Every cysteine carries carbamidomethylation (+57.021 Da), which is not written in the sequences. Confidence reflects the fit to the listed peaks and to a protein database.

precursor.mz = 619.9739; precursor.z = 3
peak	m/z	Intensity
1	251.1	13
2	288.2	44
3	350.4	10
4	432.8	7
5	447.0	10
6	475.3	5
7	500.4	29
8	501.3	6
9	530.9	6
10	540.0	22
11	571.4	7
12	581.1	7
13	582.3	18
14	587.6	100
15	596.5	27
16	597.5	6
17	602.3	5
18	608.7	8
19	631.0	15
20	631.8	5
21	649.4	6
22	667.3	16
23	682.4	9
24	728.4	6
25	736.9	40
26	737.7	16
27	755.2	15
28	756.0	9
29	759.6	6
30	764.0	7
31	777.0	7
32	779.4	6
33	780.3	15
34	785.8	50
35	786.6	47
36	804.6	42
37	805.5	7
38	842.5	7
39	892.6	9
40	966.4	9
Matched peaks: b2 at 251.1 | y2 at 288.2 | b3 at 350.4 | b8^2 at 447.0 | y4 at 500.4 | y4 M+1 at 501.3 | b10^2 at 540.0 | y15^3 at 582.3 | prec-H3PO4^3 at 587.6 | b11^2 at 596.5 | b12-H3PO4^2 at 631.0 | y5-H2O at 649.4 | y5 at 667.3 | y6-H3PO4 at 682.4 | b13^2 at 728.4 | b14-H3PO4^2 at 736.9 | y13^2 at 755.2 | b14-H2O^2 at 777.0 | b7 at 779.4 | y6 at 780.3 | b14^2 at 785.8 | y14^2 at 804.6 | b15^2 at 842.5 | b8 at 892.6 | y8 at 966.4
First choice: LHVKDGELGELS(+79.97)PDIR
Confidence in the match: 99%
Not ruled out: none
Modified residues: phosphorylation on S12
Bond coverage: 11 of 15
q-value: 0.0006
Neutral mass: 1856.900 Da
Order not shown by the fragments: K4-E7, G9-E10

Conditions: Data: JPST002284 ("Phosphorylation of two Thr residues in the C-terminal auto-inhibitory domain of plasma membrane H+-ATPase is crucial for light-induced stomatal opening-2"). The sample was taken from Arabidopsis thaliana. Phosphoproteome analysis of Arabidopsis guard cell protoplasts from wild type and phot1-5 phot2-1 mutant, kept under red light with or without a blue light pulse. The aim is to find which H+-ATPase sites are phosphorylated in response to blue light in a phototropin-dependent way. Recorded for this sample: material: guard cell protoplasts; extract: phosphopeptide enrichment (HAMMOC titania). Digestion was done with trypsin. Source instrument: LTQ Orbitrap. Fragment masses are of low resolution, good to about 0.5 m/z.